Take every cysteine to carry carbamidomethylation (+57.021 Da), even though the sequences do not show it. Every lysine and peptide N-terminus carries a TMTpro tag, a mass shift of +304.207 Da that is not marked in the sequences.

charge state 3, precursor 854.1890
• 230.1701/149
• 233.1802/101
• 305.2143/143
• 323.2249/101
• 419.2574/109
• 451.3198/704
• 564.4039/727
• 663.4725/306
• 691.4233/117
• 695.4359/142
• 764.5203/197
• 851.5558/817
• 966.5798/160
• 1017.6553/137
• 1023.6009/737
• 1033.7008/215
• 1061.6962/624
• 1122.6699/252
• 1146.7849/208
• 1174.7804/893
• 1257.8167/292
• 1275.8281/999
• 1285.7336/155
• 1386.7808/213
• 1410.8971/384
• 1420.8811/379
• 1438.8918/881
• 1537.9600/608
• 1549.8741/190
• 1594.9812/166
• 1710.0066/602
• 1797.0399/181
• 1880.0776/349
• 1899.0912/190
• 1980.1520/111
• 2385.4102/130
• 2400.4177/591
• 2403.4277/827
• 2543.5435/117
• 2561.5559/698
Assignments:
451.3198 → y(1) +K
564.4039 → y(2) +L
663.4725 → y(3) +V
764.5203 → y(4) +T
966.5798 → y(6) +DS
1023.6009 → y(7) +G
1122.6699 → y(8) +V
1285.7336 → y(9) +Y
1386.7808 → y(10) +T
419.2574 → b(1) +N
851.5558 → b(2) +K
1061.6962 → b(4) +PL
1174.7804 → b(5) +I
1275.8281 → b(6) +T
1438.8918 → b(7) +Y
1537.9600 → b(8) +V
1594.9812 → b(9) +G
1710.0066 → b(10) +D
1797.0399 → b(11) +S
1257.8167 → b(6)-H2O
1420.8811 → b(7)-H2O
1880.0776 → b(12)-H2O
1033.7008 → a(4)
1146.7849 → a(5)
1410.8971 → a(7)
305.2143 → tag ion
Possible identities:
* NKPLITYVGDSTVLK, 99%
Elemental formula: C99[13C]21H201N21[15N]6O32
Theoretical neutral mass: 2559.5458 Da
Bond coverage: 13 of 14
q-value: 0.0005
From protein: Embigin (Emb, O88775)
Position in protein: 165-179
Species: Rattus norvegicus
Observed mass: 2559.545 Da

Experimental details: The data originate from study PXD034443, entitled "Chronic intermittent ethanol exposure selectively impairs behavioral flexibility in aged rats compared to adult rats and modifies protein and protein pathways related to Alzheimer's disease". The sample derives from Rattus norvegicus. Conditions of this sample: material: hippocampus; time: aged (70 weeks old at start); tmt mix: ethanol gavage and water gavage rats; fraction: 5. The protease used was trypsin. The experiment used Q Exactive HF as its mass spectrometer.